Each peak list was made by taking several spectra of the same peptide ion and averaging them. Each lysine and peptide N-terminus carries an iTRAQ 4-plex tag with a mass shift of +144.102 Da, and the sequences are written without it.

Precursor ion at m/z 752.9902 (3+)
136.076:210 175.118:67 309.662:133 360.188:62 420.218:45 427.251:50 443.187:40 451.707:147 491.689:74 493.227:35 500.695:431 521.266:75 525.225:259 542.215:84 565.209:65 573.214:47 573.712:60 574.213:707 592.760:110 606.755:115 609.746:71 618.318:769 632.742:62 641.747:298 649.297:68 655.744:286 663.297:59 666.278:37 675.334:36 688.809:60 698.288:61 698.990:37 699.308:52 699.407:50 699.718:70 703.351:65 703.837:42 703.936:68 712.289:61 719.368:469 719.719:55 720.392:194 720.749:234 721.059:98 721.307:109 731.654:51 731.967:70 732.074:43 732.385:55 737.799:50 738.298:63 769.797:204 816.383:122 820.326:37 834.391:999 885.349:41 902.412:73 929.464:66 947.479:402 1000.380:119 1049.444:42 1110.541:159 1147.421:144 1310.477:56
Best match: RGSGS[Phospho]SEDM[Oxidation]YLDTPTSASR (prob. 60%) / RGSGSS[Phospho]EDM[Oxidation]YLDTPTSASR (prob. 30%) / RGS[Phospho]GSSEDM[Oxidation]YLDTPTSASR (prob. 10%)
Localization is not certain.
From protein: Protein phosphatase 1 regulatory subunit 3A (Ppp1r3a, Q99MR9); Species: Mus musculus
Fragment matches (top candidate): 175.118 is y1 +R | 420.218 is y4 +SAS | 521.266 is y5 +T | 618.318 is y6 +P | 309.662 is y6 2+ | 719.368 is y7 +T | 360.188 is y7 2+ | 834.391 is y8 +D | 947.479 is y9 +L | 1110.541 is y10 +Y | 885.349 is b7 | 443.187 is b7 2+ | 1000.380 is b8 +D | 500.695 is b8 2+ | 1147.421 is b9 +M[Oxidation] | 574.213 is b9 2+ | 1310.477 is b10 +Y | 655.744 is b10 2+ | 712.289 is b11 2+ +L | 769.797 is b12 2+ +D | 820.326 is b13 2+ +T | 816.383 is y8-H2O | 929.464 is y9-H2O | 427.251 is b3-H2O | 738.298 is b6-H2O | 902.412 is b8-H3PO4 | 451.707 is b8-H3PO4 2+ | 491.689 is b8-H2O 2+ | 1049.444 is b9-H3PO4 | 525.225 is b9-H3PO4 2+ | 565.209 is b9-H2O 2+ | 606.755 is b10-H3PO4 2+ | 663.297 is b11-H3PO4 2+ | 731.654 is precursor-CH4SO 3+ | 493.227 is YLDT internal | 136.076 is imm. Y

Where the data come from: The sample analysed here came from Mus musculus. Fragmentation: HCD.